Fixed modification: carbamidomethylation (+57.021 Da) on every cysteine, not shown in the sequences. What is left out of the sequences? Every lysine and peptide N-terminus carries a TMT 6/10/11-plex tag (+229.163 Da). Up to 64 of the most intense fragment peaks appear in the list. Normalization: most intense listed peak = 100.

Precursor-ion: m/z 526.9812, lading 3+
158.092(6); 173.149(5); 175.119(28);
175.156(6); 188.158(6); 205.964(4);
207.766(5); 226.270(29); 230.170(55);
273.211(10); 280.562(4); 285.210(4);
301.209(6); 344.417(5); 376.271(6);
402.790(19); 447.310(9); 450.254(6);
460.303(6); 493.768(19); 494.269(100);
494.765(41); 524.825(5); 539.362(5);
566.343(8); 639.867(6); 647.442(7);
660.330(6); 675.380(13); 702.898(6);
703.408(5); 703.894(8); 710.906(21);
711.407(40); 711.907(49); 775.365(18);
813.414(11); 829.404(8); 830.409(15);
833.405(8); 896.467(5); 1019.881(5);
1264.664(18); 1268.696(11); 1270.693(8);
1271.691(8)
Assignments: 230.170 is cleaved tag, 402.790 is y3++, 775.365 is b5, 273.211 is a1, 447.310 is y2, 460.303 is y4++, 301.209 is b1, 376.271 is y1, 639.867 is y7++, 660.330 is b4, 524.825 is y5++
Proposed sequence: ATEEDKAK
Confidence: 90%
Modified residues: only the fixed ones
Calculated mass: 1577.9233 Da
Mass error: -1.0 ppm
Intensity explained: 22%
Backbone bonds with an ion: 6 of 7
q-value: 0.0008
Source protein: Vacuolar protein sorting-associated protein 4A (VPS4A, Q9UN37)
Organism: Homo sapiens

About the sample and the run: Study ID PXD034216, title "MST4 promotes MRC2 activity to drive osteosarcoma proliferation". organism=Homo sapiens. Conditions of this sample: strain: SaOS-2; material: osteosarcoma cells; tmt mix: MST4 overexpression and empty vector control, three replicates each. Protease for the digest: trypsin. The instrument was Orbitrap Fusion, and the fragmentation method was HCD.